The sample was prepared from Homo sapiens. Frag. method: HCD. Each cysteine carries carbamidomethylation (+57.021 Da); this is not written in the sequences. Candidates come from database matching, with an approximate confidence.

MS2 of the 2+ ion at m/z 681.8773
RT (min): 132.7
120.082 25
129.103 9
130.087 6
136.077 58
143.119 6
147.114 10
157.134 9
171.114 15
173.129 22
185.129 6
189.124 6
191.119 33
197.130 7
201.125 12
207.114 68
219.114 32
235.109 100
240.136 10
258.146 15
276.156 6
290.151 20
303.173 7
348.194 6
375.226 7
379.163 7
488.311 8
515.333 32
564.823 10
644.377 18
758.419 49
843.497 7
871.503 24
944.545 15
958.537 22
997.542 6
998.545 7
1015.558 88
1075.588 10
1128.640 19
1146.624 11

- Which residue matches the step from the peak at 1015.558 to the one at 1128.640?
  Difference 113.082, in line with leucine or isoleucine (L/I) (residue mass 113.084).

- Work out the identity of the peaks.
  235.109 b(2); 1015.558 y(10); 207.114 a(2); 136.077 immonium Y; 758.419 y(7); 515.333 y(5); 871.503 y(8); 173.129 internal-SL-CO; 958.537 y(9); 1128.640 y(11); 644.377 y(6); 171.114 y(2)-H2O; 258.146 internal-IGS; 201.125 internal-SL; 564.823 y(11) 2+; 240.136 internal-IGS-H2O; 157.134 internal-AI-CO; 998.545 y(10)-H2O iso1; 348.194 b(3); 185.129 internal-AI; 189.124 y(2); 997.542 y(10)-H2O

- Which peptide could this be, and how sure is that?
  #1 YAIGSLNEGRIGI | 99%

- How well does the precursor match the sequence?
  The calculated m/z equals 681.8724; accordingly, the error equals +7.1 ppm.